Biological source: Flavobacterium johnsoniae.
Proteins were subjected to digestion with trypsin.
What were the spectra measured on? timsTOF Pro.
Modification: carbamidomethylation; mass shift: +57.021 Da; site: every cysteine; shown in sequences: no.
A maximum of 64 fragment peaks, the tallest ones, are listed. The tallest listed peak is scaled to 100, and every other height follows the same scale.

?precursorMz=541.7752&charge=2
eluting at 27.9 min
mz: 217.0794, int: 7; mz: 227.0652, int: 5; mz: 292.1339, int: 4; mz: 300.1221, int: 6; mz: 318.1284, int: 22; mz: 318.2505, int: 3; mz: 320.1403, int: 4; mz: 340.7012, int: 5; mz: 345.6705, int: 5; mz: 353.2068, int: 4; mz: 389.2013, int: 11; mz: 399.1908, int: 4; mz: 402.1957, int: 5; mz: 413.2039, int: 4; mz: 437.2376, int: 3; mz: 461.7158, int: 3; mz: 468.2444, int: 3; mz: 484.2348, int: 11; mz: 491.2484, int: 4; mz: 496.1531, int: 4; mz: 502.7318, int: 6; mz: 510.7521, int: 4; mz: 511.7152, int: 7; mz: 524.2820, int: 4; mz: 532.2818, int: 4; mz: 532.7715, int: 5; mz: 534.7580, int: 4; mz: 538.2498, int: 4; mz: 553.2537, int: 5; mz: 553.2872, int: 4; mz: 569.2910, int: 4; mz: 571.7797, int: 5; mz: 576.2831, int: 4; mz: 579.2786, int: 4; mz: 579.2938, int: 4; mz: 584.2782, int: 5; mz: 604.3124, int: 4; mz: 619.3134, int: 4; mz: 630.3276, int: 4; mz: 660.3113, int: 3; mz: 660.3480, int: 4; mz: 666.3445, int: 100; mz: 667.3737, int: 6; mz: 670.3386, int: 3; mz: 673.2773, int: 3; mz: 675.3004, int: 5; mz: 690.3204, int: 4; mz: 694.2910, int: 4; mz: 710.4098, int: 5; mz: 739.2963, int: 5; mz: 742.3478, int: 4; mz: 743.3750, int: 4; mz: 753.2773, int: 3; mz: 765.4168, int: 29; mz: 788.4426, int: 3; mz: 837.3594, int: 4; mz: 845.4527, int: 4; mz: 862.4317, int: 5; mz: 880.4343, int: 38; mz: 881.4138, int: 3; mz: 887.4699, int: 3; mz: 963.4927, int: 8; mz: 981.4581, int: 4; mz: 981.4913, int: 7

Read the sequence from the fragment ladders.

The precursor has m/z 541.7752 and charge 2+, which gives a neutral mass of 1081.536 Da.

y ladder, starting at 19.018 for water plus a proton, read from the C-terminus:
y? 468.2444: +449.2266 = an unresolved gap
y? 569.2910: +101.0466 = T
y? 666.3445: +97.0535 = P
y? 765.4168: +99.0723 = V
y? 880.4343: +115.0175 = D
y? 981.4913: +101.0570 = T
Subtracting the last y ion from MH+: 101.05 = T

What the steps support is TTDVPT[449.2266 Da]; they leave the rest open.

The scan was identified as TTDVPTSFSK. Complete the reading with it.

The gap of 449.2266 is SFSK, calculated 449.227.
Whole peptide: calculated 1081.529 Da, measured 1081.536.

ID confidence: 99%
Fragment annotation: 217.0794 (int TD), 300.1221 (b3-H2O), 318.1284 (b3), 399.1908 (b4-H2O), 413.2039 (int TDVP), 468.2444 (y4), 491.2484 (y9++), 532.7715 (prec-H2O++), 569.2910 (y5), 666.3445 (y6), 765.4168 (y7), 862.4317 (y8-H2O), 880.4343 (y8), 981.4913 (y9)